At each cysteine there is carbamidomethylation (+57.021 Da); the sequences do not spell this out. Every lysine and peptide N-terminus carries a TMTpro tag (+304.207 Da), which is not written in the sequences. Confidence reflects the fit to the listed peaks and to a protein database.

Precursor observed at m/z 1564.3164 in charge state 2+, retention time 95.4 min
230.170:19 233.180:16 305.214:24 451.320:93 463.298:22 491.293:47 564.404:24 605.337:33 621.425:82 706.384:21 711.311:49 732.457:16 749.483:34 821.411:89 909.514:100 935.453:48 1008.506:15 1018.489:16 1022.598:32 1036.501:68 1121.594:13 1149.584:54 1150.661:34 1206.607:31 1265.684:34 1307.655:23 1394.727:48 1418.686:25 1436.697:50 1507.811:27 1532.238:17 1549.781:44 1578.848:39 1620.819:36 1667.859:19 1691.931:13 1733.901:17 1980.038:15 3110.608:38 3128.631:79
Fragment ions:
909.51	y(5)+
451.32	y(1)+
821.41	b(4)+
621.43	y(3)+
1036.50	b(6)+
1149.58	b(7)+
1436.70	b(10)+
1394.73	y(9)+
935.45	b(5)+
491.29	b(1)+
1549.78	b(11)+
1578.85	y(11)+
1620.82	b(12)+
749.48	y(4)+
1150.66	y(7)+
1265.68	y(8)+
605.34	b(2)+
1022.60	y(6)+
1206.61	b(8)+
1507.81	y(10)+
1418.69	b(10)-H2O+
564.40	y(2)+
305.21	cleaved tag
1307.66	b(9)+
463.30	a(1)+
706.38	b(3)+
1733.90	b(13)+
1018.49	b(6)-H2O+
732.46	y(4)-NH3+
1008.51	a(6)+
1121.59	a(7)+
1691.93	y(12)+
Leading candidate: WNTDNTLGTEIAIEDQICQGLK, 99%
Share of listed intensity explained: 83% | Backbone bonds with an ion: 21 of 21 | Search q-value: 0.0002

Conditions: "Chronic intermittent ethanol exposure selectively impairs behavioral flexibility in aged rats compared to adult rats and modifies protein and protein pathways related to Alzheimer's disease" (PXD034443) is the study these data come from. The sample was taken from Rattus norvegicus. The protease here was trypsin. Instrument = Q Exactive HF.